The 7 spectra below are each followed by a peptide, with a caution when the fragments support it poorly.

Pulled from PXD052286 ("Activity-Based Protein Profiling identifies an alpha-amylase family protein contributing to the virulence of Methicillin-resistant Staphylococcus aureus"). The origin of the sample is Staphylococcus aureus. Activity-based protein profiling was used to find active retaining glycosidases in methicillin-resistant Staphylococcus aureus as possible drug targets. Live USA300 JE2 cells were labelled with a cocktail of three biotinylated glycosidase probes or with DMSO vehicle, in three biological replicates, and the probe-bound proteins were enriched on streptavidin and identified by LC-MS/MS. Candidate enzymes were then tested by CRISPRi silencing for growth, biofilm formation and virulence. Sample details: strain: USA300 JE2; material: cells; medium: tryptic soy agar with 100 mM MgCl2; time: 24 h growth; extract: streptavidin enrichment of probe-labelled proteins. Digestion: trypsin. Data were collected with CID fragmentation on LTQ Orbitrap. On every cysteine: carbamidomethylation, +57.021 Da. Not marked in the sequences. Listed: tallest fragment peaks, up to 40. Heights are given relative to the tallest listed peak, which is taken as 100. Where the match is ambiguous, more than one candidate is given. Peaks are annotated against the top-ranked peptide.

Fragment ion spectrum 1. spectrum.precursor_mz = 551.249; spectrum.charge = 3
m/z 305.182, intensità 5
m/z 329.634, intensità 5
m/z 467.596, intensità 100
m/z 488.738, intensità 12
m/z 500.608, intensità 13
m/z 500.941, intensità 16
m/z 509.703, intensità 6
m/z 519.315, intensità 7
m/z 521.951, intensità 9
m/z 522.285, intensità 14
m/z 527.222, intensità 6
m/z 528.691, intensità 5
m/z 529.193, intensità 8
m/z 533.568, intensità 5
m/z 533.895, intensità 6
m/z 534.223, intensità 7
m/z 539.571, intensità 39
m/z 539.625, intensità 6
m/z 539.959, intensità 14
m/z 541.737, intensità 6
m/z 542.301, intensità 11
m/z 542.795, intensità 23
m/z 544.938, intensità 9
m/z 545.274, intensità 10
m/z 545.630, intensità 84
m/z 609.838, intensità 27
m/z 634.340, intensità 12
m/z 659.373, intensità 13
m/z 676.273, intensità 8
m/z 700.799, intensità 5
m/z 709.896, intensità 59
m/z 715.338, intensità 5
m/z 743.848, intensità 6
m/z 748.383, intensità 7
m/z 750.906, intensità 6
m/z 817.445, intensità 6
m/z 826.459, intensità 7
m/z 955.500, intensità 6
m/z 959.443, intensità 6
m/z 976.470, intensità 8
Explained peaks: 305.18 y3+ +ASK, 519.32 y5+ +LT, 634.34 y6+ +D, 748.38 y7+ +N, 976.47 y9+ +NN, 488.74 y9++, 676.27 b6+, 959.44 y9-NH3+, 527.22 b5-H2O+
Peptide call: QSNQSMNNNDLTASK
Confidence: 90%
Also possible: n/a
Modifications: none | Elemental formula: C63H106N22O28S | Calculated monoisotopic mass: 1650.7268 Da | Explained intensity: 12% | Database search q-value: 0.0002

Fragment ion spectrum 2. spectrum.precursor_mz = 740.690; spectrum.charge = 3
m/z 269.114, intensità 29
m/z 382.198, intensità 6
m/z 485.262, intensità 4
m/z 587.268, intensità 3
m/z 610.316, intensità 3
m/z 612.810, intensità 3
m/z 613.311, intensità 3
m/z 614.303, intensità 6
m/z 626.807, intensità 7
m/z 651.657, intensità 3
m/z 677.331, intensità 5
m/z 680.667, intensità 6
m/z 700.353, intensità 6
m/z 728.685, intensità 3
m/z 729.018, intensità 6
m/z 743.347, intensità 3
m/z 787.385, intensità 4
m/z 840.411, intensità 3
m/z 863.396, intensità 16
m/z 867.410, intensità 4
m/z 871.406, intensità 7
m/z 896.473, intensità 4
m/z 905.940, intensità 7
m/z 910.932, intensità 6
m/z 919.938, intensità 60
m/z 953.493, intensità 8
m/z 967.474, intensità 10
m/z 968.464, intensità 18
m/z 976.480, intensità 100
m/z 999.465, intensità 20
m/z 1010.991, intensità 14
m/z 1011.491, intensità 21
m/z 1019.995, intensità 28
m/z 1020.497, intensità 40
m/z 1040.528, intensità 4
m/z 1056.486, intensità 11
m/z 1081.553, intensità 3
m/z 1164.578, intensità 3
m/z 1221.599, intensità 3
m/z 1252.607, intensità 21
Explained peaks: 269.11 y2+ +SY, 382.20 y3+ +I, 867.41 y7+, 968.46 y8+ +T, 1164.58 y10+ +PV, 1221.60 y11+ +G, 485.26 b4+, 614.30 b5+ +E, 743.35 b6+ +E, 871.41 b7+ +Q, 999.47 b8+ +Q, 1056.49 b9+ +G, 1252.61 b11+ +PV
Peptide call: ELLEEEQQGPVTEQDIISY
Confidence: 99%
Also possible: n/a
Modifications: none | Elemental formula: C96H150N22O38 | Calculated monoisotopic mass: 2219.0481 Da | Explained intensity: 27% | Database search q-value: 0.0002

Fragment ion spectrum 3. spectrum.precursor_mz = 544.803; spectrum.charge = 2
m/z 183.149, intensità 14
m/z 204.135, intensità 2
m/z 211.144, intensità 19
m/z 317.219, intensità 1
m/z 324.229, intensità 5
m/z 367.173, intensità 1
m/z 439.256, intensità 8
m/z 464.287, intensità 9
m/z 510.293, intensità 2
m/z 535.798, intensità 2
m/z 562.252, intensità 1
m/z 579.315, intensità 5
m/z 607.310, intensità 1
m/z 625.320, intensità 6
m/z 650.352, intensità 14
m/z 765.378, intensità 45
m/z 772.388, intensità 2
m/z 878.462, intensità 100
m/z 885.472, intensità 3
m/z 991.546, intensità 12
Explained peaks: 204.14 y2+ +GK, 317.22 y3+ +I, 464.29 y4+ +F, 579.32 y5+ +D, 650.35 y6+ +A, 765.38 y7+ +D, 878.46 y8+ +I, 991.55 y9+ +L, 211.14 b2+ +PL, 324.23 b3+ +I, 439.26 b4+ +D, 510.29 b5+ +A, 625.32 b6+ +D, 772.39 b7+ +F, 885.47 b8+ +I, 607.31 b6-H2O+, 183.15 a2+, 535.80 parent-H2O++
Peptide call: PLIDADFIGK
Confidence: 99%
Also possible: n/a
Modifications: none | Elemental formula: C51H81N11O15 | Calculated monoisotopic mass: 1087.5914 Da | Explained intensity: 99% | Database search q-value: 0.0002

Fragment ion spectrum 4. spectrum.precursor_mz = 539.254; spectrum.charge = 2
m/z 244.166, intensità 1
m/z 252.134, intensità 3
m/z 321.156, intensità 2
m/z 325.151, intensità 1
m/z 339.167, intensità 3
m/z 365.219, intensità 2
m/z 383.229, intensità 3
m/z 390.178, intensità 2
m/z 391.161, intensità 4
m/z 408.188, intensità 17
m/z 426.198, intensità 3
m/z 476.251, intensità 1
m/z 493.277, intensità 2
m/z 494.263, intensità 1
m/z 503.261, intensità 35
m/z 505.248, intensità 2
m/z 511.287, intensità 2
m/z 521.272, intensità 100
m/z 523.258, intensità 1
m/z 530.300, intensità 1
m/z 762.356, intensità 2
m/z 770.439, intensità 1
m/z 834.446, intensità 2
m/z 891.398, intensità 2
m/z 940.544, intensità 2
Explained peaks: 762.36 y5+, 891.40 y6+ +E, 321.16 y2-NH3+
Peptide call: VSEYNFYR
Confidence: 75%
Also possible: another sequence or form (25%)

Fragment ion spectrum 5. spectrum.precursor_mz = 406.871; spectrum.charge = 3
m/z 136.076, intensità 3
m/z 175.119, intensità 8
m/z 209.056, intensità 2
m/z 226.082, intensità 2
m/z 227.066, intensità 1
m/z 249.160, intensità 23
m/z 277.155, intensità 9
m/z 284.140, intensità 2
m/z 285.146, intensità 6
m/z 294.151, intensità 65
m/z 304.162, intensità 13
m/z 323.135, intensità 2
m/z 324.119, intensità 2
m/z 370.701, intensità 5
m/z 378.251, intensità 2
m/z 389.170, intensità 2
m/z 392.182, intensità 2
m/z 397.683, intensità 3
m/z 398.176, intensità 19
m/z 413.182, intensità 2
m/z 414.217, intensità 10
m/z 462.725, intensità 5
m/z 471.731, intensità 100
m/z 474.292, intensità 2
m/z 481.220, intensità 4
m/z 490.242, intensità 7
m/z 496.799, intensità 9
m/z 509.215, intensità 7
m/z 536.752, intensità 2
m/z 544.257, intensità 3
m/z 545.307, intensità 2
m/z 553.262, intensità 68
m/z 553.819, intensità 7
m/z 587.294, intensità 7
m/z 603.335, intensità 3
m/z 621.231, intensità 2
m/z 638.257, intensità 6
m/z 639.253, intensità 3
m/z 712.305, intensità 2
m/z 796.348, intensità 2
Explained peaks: 474.29 y4+, 603.34 y5+ +E, 370.70 y6++ +H, 414.22 y7++ +S, 471.73 y8++ +D, 553.26 y9++ +Y, 277.16 b2+ +LY, 392.18 b3+ +D, 536.75 b9++, 462.73 y8-H2O++, 544.26 y9-H2O++, 249.16 a2+, 136.08 Imm-Y
Peptide call: LYDSHELVDK
Confidence: 99%
Also possible: n/a
Modifications: none | Elemental formula: C54H83N13O19 | Calculated monoisotopic mass: 1217.5928 Da | Explained intensity: 55% | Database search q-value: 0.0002

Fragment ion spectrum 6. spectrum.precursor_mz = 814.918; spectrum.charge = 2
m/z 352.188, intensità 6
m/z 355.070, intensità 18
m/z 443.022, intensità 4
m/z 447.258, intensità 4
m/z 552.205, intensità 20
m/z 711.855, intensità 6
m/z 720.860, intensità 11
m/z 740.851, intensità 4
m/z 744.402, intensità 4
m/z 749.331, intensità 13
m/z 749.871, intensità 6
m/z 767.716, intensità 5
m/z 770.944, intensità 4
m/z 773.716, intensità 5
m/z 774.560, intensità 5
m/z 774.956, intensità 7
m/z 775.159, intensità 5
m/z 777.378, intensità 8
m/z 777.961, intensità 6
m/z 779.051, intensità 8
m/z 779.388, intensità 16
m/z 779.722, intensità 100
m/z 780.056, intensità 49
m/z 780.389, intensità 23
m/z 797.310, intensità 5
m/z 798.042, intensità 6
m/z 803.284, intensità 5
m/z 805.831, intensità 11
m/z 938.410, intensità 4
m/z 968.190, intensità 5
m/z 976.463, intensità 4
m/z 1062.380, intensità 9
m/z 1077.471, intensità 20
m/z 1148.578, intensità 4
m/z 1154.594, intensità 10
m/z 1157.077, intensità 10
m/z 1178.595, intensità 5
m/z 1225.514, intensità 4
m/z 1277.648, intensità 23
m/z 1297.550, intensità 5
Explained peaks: 352.19 y3+ +YGL, 1178.60 b10+, 1277.65 b11+ +V, 720.86 b12++ +Y, 711.86 b12-H2O++, 740.85 b13-NH3++
Peptide call: HINITLENNEVYGL
Confidence: 60%
Also possible: another sequence or form (40%)

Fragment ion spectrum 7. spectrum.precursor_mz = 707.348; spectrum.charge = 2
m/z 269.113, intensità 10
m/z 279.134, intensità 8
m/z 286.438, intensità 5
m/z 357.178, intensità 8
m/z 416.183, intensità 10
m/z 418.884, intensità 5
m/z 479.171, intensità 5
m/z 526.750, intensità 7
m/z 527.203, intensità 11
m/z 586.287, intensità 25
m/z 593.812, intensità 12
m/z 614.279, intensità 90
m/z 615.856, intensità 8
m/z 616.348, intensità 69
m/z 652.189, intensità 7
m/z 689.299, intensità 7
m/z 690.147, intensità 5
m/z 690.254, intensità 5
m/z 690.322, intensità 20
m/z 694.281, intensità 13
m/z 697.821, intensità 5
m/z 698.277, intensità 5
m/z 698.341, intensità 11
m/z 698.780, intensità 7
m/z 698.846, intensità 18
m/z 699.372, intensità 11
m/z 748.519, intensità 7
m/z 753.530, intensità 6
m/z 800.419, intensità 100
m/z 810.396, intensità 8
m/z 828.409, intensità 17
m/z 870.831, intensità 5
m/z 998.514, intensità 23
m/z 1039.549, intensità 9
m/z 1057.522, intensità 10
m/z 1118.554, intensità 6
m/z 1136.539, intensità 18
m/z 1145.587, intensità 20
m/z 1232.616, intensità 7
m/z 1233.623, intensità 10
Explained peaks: 269.11 y2+ +SY, 416.18 y3+ +F, 586.29 y5+ +GL, 699.37 y6+ +I, 800.42 y7+ +T, 1057.52 y10+ +AGE, 357.18 b3+ +DLQ, 614.28 b6+ +AGE, 828.41 b8+ +TI, 998.51 b10+ +GL, 1145.59 b11+ +F, 1232.62 b12+ +S, 810.40 b8-H2O+, 698.34 parent-H2O++, 698.85 parent-H2O++ iso1
Peptide call: DLQAGETIGLFSY
Confidence: 99%
Also possible: n/a
Modifications: none | Elemental formula: C64H96N14O22 | Calculated monoisotopic mass: 1412.6824 Da | Explained intensity: 58% | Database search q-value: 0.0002